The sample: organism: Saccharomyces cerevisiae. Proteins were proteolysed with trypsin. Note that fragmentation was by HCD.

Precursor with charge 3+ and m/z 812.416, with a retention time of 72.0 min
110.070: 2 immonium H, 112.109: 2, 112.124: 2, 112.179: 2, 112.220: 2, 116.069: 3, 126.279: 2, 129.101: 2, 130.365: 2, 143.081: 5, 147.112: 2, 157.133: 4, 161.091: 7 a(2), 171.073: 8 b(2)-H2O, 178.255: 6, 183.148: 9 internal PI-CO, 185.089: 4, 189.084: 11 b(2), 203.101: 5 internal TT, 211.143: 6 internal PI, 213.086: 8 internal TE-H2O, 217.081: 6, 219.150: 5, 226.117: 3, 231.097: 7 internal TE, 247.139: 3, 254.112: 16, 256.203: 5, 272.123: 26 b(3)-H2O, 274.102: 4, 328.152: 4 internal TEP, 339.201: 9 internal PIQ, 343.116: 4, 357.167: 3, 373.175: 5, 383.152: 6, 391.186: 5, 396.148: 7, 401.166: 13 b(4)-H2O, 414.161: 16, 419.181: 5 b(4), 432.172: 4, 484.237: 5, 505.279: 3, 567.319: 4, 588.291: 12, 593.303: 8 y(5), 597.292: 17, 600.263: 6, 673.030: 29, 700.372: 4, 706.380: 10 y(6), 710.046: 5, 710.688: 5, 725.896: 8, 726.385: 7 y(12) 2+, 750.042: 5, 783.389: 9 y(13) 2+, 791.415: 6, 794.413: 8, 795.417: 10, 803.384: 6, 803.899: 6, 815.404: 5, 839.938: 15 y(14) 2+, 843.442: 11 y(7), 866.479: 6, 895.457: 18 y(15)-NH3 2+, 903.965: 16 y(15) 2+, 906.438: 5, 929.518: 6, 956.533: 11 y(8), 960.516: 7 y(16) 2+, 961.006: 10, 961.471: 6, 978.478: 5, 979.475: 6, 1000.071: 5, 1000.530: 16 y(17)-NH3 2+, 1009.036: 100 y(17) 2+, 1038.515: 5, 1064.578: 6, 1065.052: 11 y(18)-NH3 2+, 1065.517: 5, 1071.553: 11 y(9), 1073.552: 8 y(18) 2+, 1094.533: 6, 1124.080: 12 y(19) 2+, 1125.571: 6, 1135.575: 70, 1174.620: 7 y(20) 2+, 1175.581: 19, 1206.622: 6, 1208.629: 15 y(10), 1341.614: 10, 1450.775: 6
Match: STTEPIQLNN[Deamidated]KHDLHLRPGTY
Est. probability: 60%
Competing matches: STTEPIQLN[Deamidated]NKHDLHLRPGTY, 35%
Same sequence; the site is what is uncertain.
Measured neutral mass: 2434.226 Da